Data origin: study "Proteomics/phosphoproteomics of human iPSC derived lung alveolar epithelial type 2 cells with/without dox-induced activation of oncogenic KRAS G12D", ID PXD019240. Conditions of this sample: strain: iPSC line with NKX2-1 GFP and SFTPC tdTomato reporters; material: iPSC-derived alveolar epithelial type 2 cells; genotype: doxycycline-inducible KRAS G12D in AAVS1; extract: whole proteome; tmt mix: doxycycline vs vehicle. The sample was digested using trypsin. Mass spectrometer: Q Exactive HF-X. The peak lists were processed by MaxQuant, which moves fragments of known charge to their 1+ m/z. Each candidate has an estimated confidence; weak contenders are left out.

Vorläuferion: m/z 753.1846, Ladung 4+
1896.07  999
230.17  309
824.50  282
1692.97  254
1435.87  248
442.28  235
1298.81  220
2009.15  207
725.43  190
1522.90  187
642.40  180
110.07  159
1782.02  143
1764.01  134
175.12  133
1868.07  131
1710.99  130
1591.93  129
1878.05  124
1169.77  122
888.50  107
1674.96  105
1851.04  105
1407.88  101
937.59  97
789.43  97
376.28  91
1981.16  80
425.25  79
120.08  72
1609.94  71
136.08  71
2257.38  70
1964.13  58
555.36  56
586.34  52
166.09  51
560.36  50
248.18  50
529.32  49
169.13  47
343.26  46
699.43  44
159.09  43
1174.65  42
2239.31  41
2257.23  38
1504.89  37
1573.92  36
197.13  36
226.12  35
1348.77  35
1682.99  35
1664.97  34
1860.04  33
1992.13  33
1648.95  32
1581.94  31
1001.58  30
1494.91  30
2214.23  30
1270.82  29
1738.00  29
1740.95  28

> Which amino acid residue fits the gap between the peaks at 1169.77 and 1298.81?
The distance between the peaks is 129.04, which fits the residue mass of glutamate (E), 129.04.

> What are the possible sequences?
(+229.16)-LNELLK(+229.16)EHSSTANIIVM(+15.99)SLPVAR
Confidence: 99%

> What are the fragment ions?
imm. H	110.07
int. PV-CO	169.13
y_1	175.12
int. PV	197.13
tag ion	230.17
b_1	343.26
y_4-NH3	425.25
y_4	442.28
y_5	555.36
b_3	586.34
y_6	642.40
b_4	699.43
y_7-CH4SO	725.43
y_7	789.43
y_8-CH4SO	824.50
y_8	888.50
y_9-CH4SO	937.59
y_9	1001.58
b_6	1169.77
a_7	1270.82
b_7	1298.81
a_8	1407.88
b_8	1435.87
a_9	1494.91
b_9-H2O	1504.89
b_9	1522.90
a_10	1581.94
b_10-H2O	1591.93
b_10	1609.94
a_11	1682.99
b_11-H2O	1692.97
b_11	1710.99
b_12-H2O	1764.01
b_12	1782.02
a_13	1868.07
b_13-H2O	1878.05
b_13	1896.07
a_14	1981.16
b_14-NH3	1992.13
b_14	2009.15